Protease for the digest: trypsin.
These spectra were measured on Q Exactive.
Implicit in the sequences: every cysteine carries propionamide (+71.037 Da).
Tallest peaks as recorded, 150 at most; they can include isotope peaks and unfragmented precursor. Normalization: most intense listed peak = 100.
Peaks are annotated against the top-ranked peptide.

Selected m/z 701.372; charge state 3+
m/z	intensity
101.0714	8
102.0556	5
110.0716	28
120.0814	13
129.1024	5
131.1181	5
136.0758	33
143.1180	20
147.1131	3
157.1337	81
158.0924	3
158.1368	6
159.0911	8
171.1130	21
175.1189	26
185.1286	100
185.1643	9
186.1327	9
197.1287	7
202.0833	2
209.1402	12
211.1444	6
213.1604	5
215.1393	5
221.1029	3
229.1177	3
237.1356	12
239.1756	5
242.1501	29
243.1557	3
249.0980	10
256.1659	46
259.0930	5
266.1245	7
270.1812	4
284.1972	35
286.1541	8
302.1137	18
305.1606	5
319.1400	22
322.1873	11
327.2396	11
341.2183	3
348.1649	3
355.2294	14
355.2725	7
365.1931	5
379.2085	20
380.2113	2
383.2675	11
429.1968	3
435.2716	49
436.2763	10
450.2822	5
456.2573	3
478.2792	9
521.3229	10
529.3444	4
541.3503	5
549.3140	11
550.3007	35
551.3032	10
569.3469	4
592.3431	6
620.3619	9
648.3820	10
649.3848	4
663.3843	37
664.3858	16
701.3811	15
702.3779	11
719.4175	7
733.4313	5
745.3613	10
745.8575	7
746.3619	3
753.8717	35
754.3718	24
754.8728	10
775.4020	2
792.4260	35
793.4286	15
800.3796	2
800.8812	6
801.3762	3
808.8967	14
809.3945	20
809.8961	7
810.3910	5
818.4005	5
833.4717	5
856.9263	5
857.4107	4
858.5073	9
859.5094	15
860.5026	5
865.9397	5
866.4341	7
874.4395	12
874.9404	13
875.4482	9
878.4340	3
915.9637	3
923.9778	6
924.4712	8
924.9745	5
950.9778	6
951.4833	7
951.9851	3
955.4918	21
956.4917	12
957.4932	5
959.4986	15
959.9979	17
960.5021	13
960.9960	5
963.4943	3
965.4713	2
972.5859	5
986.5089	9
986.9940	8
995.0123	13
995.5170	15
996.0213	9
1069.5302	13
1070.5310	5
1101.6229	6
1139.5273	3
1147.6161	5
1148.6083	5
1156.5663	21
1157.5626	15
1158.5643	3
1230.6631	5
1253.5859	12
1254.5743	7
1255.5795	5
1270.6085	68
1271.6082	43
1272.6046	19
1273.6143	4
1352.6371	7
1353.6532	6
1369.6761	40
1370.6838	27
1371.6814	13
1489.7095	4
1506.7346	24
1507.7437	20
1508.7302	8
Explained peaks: 101.0714 imm Q, 102.0556 imm E, 110.0716 imm H, 120.0814 imm F, 136.0758 imm Y, 143.1180 AV-CO internal, 157.1337 a2, 158.0924 y1-NH3, 158.1368 a2+i, 171.1130 AV internal, 175.1189 y1, 185.1286 b2, 185.1643 VL-CO internal, 186.1327 b2+i, 202.0833 NS internal, 209.1402 HV-CO internal, 213.1604 VL internal, 229.1177 ID internal, 237.1356 HV internal, 242.1501 LQ internal, 243.1557 LQ internal+i, 256.1659 b3, 266.1245 QH internal, 284.1972 AVL internal, 305.1606 y2-NH3, 322.1873 y2, 341.2183 VLQ internal, 365.1931 QHV internal, 379.2085 LQH internal, 380.2113 LQH internal+i, 435.2716 y3, 436.2763 y3+i, 478.2792 VLQH internal, 550.3007 y4, 551.3032 y4+i, 663.3843 y5, 664.3858 y5+i, 733.4313 b7, 745.3613 y12-NH3^2, 745.8575 y12-NH3^2+i, 746.3619 y12-NH3^2+2i, 753.8717 y12^2, 754.3718 y12^2+i, 754.8728 y12^2+2i, 775.4020 y6-NH3, 792.4260 y6, 793.4286 y6+i, 808.8967 y13-H2O^2, 809.3945 y13-NH3^2, 809.8961 y13-NH3^2+i, 810.3910 y13-NH3^2+2i, 874.4395 y14^2, 874.9404 y14^2+i, 875.4482 y14^2+2i, 923.9778 y15^2, 924.4712 y15^2+i, 924.9745 y15^2+2i, 950.9778 y16-NH3^2, 951.4833 y16-NH3^2+i, 951.9851 y16-NH3^2+2i, 955.4918 y7, 956.4917 y7+i, 957.4932 y7+2i, 959.4986 y16^2, 959.9979 y16^2+i, 960.5021 y16^2+2i, 960.9960 y16^2+3i, 986.5089 y17-NH3^2, 995.0123 y17^2, 995.5170 y17^2+i, 996.0213 y17^2+2i, 1069.5302 y8, 1070.5310 y8+i, 1139.5273 y9-NH3, 1147.6161 b11, 1156.5663 y9, 1157.5626 y9+i, 1158.5643 y9+2i, 1253.5859 y10-NH3, 1270.6085 y10, 1271.6082 y10+i, 1272.6046 y10+2i, 1273.6143 y10+3i, 1352.6371 y11-NH3, 1369.6761 y11, 1370.6838 y11+i, 1371.6814 y11+2i, 1489.7095 y12-NH3, 1506.7346 y12, 1507.7437 y12+i
Best candidate: IAAVLQHVNSNYEIDLFR
Assignment confidence: 99%
Elemental formula: C95H148N26O28 | Monoisotopic mass: 2101.0956 Da | Matched intensity: 79% | Cleavages seen: 16 of 17 | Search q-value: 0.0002 | Residues whose order the peaks leave open: L5-Q6